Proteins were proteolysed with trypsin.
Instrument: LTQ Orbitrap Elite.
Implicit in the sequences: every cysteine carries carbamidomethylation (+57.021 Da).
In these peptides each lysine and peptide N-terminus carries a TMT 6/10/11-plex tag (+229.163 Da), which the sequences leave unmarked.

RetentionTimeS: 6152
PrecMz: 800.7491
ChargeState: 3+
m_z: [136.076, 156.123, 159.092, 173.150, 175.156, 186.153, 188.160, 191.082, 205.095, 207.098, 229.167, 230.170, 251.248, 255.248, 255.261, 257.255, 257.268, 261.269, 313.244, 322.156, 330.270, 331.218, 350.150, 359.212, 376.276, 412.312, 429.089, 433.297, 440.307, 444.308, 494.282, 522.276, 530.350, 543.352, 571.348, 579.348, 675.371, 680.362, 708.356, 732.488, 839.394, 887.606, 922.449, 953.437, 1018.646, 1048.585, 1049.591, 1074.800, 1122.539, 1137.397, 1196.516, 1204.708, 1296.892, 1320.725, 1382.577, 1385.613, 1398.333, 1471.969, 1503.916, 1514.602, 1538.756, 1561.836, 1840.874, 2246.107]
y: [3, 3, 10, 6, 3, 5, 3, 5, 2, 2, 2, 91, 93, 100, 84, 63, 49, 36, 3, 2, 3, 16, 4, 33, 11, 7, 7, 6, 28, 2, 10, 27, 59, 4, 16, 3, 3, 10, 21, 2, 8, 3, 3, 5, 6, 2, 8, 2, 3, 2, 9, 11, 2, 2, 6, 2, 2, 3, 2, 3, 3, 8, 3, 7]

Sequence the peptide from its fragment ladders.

With a charge of 3+, the precursor at m/z 800.7491 amounts to 2399.225 Da as a neutral molecule.

y ions in order from the C-terminus, measured from water plus a proton (19.018):
y1 376.276: +357.258 = K(+229.16)
y2 433.297: +57.021 = G
y3 530.350: +97.053 = P
y4 887.606: +357.256 = K(+229.16)
y5 1018.646: +131.040 = M
y(n) 1204.708: +186.062 = perhaps W, or A + D, or E + G (order unknown)
y(n) 1561.836: +357.128 = a stretch of undetermined residues
MH+ - last y ion: 838.40 = a stretch of undetermined residues

Stepping through the b ions from the N-terminus, beginning from a proton (1.007):
b1 359.212: +358.205 = E with the terminal +229.16
b2 522.276: +163.064 = Y
b3 708.356: +186.080 = W
b4 839.394: +131.038 = M
b5 953.437: +114.043 = N
b7 1196.516: +243.079 = perhaps D + Q, or E + N (order unknown)
b(n) 1382.577: +186.061 = perhaps W, or A + D, or E + G (order unknown)

From these steps alone: EYWMN<243.079><186.061>MKPGK.

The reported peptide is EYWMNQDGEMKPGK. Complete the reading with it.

243.079 = QD (calculated 243.086)
186.061 = GE (calculated 186.064)
Peptide mass: 2399.222 Da (calculated).

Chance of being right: 0.99
Peak identities: {"136.076": "imm. Y", "159.092": "imm. W", "230.170": "intact tag", "331.218": "a1", "359.212": "b1", "376.276": "y1", "433.297": "y2", "444.308": "y4 2+", "494.282": "a2", "522.276": "b2", "530.350": "y3", "675.371": "GEMK internal", "680.362": "a3", "708.356": "b3", "839.394": "b4", "887.606": "y4", "953.437": "b5", "1018.646": "y5", "1196.516": "b7", "1204.708": "y7", "1382.577": "b9", "1561.836": "y10"}